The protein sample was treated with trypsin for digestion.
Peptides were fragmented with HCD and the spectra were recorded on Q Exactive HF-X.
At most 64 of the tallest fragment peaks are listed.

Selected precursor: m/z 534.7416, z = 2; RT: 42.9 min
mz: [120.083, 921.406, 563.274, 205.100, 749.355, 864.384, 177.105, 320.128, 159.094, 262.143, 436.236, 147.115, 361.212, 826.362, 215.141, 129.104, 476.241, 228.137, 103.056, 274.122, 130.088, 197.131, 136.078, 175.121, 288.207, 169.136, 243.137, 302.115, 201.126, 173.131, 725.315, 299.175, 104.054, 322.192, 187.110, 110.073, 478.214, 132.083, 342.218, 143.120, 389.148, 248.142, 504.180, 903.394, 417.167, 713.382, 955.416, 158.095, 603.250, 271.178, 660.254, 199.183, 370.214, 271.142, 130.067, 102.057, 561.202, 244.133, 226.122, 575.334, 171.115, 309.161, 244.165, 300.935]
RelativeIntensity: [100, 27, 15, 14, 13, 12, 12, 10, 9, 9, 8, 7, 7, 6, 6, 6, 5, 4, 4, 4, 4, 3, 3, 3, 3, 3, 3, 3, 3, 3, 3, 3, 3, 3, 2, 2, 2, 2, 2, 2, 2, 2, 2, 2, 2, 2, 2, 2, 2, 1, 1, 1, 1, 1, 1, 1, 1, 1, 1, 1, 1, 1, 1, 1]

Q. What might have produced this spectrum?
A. FGDWSDVDK
Est. probability: 99%
Also possible: -

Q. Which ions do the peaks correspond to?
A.
y1	147.115
y2	262.143
y3	361.212
y4	476.241
y5	563.274
y6	749.355
y7	864.384
y8	921.406
b2	205.100
b3	320.128
y1-H2O	129.104
y1-NH3	130.088
y2-H2O	244.133
y8-H2O	903.394
b3-H2O	302.115
a2	177.105
internal WS	274.122
internal DWS	389.148
internal SDVD	417.167
internal DWSD	504.180
Imm-F	120.083
Imm-W	159.094

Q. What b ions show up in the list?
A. b2 and b3.